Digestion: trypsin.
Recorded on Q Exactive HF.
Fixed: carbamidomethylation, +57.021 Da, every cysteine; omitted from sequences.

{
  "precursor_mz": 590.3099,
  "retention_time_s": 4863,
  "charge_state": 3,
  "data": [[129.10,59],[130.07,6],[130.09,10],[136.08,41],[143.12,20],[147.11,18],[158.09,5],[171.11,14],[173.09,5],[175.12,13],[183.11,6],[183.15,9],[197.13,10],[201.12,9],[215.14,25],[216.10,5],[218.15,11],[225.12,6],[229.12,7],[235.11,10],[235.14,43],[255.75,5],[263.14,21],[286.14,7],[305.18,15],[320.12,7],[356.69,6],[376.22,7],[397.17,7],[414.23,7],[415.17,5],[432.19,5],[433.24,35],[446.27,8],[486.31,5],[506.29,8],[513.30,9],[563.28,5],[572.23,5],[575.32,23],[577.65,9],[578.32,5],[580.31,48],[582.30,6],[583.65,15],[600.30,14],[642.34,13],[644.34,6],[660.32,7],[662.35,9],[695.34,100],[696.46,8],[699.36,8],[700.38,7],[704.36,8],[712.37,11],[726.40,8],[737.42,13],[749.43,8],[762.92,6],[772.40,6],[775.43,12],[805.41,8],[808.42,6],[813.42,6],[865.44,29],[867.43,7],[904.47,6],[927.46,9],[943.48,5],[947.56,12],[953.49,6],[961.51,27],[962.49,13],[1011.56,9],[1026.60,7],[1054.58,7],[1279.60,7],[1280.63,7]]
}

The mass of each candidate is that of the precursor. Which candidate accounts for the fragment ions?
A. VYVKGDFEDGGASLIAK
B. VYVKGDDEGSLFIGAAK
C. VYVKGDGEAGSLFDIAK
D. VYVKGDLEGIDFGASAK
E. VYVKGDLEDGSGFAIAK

D

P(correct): 99%
Ion assignments: 147.11: y1 +K | 218.15: y2 +A | 305.18: y3 +S | 376.22: y4 +A | 433.24: y5 +G | 580.31: y6 +F | 695.34: y7 +D | 808.42: y8 +I | 865.44: y9 +G | 1279.60: y13 | 704.36: y14(2+) +K | 263.14: b2 +VY | 662.35: b6 | 775.43: b7 +L | 904.47: b8 +E | 129.10: y1-H2O | 130.09: y1-NH3 | 201.12: y2-NH3 | 563.28: y6-NH3 | 644.34: b6-H2O | 943.48: b9-H2O | 660.32: b12-NH3(2+) | 235.14: a2 | 143.12: int(GI-CO) | 171.11: int(GI) | 216.10: int(GAS) | 229.12: int(DL) | 320.12: int(DFG) | 414.23: int(KGDL) | 136.08: Y immonium